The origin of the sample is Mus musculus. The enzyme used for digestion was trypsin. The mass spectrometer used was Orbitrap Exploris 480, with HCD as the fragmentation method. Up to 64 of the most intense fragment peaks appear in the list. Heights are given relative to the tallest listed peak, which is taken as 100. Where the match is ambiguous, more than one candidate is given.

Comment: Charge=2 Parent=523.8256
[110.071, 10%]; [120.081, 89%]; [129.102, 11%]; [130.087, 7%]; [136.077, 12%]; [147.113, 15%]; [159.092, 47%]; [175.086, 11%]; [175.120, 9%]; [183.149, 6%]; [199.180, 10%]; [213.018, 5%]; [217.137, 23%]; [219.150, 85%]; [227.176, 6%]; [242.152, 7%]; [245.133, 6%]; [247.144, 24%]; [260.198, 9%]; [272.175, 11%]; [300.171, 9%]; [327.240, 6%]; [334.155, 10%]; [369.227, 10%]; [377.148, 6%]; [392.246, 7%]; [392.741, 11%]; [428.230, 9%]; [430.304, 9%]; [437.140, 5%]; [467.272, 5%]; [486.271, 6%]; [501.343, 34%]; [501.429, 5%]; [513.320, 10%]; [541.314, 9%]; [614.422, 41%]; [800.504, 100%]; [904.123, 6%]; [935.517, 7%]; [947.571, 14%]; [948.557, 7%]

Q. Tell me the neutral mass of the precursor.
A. M = (m/z − 1.00728) × 2 = 1045.637 Da.

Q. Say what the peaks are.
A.
147.113  y(1)
260.198  y(2)
430.304  y(4)
501.343  y(5)
614.422  y(6)
800.504  y(7)
947.571  y(8)
247.144  b(2)
129.102  y(1)-H2O
130.087  y(1)-NH3
392.246  y(7)-NH3++
219.150  a(2)
199.180  internal-II-CO
227.176  internal-II
242.152  internal-IAG
272.175  internal-WI-CO
300.171  internal-WI
334.155  internal-FW
428.230  internal-WIAG
120.081  immonium F
159.092  immonium W

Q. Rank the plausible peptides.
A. VFWIAGIIK [confident]

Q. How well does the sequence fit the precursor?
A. theoretical_mz=523.8235; error=+4.0 ppm.

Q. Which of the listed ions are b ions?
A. b2.

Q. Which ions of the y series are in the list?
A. y1, y2, y4, y5, y6, y7 and y8.

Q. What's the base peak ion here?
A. The signal at m/z 800.504 is annotated y(7): the last 7 residues (WIAGIIK), charge 1+.